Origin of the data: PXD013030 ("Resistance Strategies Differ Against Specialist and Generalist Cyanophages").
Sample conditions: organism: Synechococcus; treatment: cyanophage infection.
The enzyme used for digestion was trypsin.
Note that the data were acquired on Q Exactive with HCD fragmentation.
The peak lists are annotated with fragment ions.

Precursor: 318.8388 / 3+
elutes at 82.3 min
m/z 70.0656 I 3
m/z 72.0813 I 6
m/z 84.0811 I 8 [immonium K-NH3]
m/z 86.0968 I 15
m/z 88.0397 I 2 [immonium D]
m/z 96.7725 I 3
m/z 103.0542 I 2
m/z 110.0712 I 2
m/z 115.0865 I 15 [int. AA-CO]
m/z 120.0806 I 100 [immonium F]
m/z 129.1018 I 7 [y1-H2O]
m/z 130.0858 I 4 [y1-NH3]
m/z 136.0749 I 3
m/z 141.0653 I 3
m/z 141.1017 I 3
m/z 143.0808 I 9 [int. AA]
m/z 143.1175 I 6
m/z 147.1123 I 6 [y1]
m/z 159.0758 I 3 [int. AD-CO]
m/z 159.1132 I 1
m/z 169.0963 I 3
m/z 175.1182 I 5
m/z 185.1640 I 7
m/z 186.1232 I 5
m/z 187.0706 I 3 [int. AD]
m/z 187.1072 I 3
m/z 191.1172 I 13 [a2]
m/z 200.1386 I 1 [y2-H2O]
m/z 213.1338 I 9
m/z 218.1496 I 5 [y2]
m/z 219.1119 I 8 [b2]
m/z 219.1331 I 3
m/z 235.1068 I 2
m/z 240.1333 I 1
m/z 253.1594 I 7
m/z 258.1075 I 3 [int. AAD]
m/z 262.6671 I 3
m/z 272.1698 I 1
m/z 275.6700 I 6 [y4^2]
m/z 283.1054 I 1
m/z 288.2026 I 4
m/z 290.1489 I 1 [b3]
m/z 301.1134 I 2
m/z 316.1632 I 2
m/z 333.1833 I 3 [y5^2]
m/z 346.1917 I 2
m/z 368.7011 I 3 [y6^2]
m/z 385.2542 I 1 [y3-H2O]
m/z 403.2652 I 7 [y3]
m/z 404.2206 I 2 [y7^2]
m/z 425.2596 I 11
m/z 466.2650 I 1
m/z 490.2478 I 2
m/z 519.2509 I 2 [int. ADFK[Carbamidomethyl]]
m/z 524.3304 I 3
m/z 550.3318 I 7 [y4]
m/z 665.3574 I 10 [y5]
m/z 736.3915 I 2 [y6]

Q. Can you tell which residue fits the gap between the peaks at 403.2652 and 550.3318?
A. They sit 147.0666 apart, and that matches phenylalanine (F) (residue mass 147.0684).

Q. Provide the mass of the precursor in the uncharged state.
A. Mass (neutral) 953.495 Da, computed as (m/z − 1.00728) × 3.

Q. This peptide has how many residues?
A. The peptide has 8 residues.

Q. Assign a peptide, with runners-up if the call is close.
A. FAADFK[Carbamidomethyl]AK (0.90)

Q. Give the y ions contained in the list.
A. y1, y2, y3, y4, y5, y6 and y7.

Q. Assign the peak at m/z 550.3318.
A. Ion y4 is the peak at m/z 550.3318: the last 4 residues (FKAK), charge 1+.

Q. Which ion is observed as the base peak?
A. That's immonium F at m/z 120.0806, in other words the immonium ion of phenylalanine.

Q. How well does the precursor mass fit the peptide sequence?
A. Against the calculated m/z of 318.8396, the error is -2.6 ppm.